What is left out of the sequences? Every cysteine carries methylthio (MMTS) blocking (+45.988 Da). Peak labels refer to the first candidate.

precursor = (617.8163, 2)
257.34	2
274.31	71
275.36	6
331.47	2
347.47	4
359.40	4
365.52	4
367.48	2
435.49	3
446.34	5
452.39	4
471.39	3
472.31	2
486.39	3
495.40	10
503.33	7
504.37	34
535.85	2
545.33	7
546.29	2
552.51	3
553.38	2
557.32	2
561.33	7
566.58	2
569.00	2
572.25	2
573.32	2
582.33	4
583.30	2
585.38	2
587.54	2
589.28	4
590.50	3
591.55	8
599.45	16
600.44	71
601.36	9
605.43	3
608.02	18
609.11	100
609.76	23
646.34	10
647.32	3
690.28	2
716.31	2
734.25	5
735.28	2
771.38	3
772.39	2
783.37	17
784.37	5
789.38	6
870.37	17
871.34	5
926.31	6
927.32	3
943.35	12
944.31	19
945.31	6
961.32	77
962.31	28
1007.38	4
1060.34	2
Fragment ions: y2 = 274.31 | y4 = 446.34 | y5 = 545.33 | y6 = 646.34 | y7 = 783.37 | y8 = 870.37 | y9 = 1007.38 | y9²⁺ = 504.37 | b4 = 452.39 | b5 = 589.28 | b6 = 690.28 | b7 = 789.38 | b9 = 961.32 | y9-H2O²⁺ = 495.40 | b5-NH3 = 572.25 | b7-H2O = 771.38 | b9-H2O = 943.35 | b9-NH3 = 944.31 | p-H2O²⁺ = 609.11 | p-NH3²⁺ = 609.76 | y5+i = 546.29 | y6+i = 647.32 | y7+i = 784.37 | y8+i = 871.34 | b9-NH3+i = 945.31 | b9+i = 962.31
Top hit: LNHSHTVGDVR
Estimated probability: 0.99
Mods: none
Molecular formula: C51H83N19O17
Calculated mass: 1233.6214 Da
Precursor mass error: -2.7 ppm
Source protein: Uncharacterized protein (BEMITA_LOCUS12405, A0A9P0F686)
Position in protein: 334-344
Measured neutral mass: 1233.618 Da
Order not shown by the fragments: L1-N2, G8-D9, V10-R11

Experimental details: This one is from Bemisia tabaci. The proteins underwent trypsin digestion. Spectra were acquired on LTQ Orbitrap Velos. Fragment masses are of low resolution, good to about 0.5 m/z.